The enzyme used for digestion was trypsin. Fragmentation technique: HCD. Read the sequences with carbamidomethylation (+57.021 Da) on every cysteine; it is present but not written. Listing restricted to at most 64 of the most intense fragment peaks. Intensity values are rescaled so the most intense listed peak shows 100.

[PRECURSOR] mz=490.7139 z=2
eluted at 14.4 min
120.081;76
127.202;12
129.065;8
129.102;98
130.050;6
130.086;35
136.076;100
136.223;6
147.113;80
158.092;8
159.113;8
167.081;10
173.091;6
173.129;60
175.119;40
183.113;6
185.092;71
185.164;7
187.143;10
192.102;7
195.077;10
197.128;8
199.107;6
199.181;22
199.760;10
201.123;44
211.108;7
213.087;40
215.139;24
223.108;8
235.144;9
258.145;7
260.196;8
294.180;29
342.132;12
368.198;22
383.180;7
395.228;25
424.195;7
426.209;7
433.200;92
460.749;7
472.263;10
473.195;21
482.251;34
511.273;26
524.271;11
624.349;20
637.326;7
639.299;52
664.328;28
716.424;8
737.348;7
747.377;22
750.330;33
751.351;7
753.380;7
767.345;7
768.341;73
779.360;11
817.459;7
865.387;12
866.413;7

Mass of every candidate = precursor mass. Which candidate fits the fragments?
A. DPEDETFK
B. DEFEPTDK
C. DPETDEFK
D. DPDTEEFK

A, that is, DPEDETFK.

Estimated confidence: very strong, 99%
Explained peaks: 147.113 -> y1, 294.180 -> y2, 395.228 -> y3, 524.271 -> y4, 639.299 -> y5, 768.341 -> y6, 865.387 -> y7, 433.200 -> y7^2, 213.087 -> b2, 342.132 -> b3, 129.102 -> y1-H2O, 130.086 -> y1-NH3, 750.330 -> y6-H2O, 424.195 -> y7-H2O^2, 195.077 -> b2-H2O, 185.092 -> a2, 120.081 -> imm(F)